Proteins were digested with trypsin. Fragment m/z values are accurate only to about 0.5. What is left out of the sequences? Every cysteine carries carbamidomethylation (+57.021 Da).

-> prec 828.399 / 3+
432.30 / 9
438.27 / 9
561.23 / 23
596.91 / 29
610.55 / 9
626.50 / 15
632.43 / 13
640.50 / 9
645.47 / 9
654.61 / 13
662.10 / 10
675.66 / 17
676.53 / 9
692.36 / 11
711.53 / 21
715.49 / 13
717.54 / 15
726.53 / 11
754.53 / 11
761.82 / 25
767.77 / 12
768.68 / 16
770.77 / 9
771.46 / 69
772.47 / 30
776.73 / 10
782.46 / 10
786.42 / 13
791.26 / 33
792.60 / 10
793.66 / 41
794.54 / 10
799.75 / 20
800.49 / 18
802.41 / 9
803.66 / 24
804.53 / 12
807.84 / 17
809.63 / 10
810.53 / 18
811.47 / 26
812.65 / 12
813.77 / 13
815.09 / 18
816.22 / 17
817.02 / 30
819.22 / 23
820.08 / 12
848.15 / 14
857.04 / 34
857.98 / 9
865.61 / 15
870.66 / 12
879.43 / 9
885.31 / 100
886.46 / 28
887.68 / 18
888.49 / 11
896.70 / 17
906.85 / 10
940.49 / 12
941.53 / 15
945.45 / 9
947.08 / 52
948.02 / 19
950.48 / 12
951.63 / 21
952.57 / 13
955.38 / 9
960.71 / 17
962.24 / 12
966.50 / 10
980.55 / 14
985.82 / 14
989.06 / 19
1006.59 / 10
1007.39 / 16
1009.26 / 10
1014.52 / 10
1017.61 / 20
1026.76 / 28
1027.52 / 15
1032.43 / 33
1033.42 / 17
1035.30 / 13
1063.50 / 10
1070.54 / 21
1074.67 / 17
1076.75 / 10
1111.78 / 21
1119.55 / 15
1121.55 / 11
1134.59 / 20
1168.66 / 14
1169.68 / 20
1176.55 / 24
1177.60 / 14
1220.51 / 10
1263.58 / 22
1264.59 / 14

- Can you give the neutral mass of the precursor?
  First m/z − 1.00728, then × 3: 2482.175 Da.

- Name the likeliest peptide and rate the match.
  FGMDLQEGKDVSGSFNPLEGLDK (almost certain, 99%)

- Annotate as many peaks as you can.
  432.30 y4; 561.23 y5; 771.46 y7; 885.31 y8; 1032.43 y9; 1119.55 y10; 1176.55 y11; 1263.58 y12; 632.43 y12++; 803.66 y15++; 960.71 y18++; 1074.67 y20++; 1168.66 y22++; 692.36 b6; 1220.51 b11; 857.04 b16++; 1014.52 y9-H2O; 791.26 b15-H2O++ or b15-NH3++; 772.47 y7 isotope; 886.46 y8 isotope; 1033.42 y9 isotope; 1177.60 y11 isotope; 1264.59 y12 isotope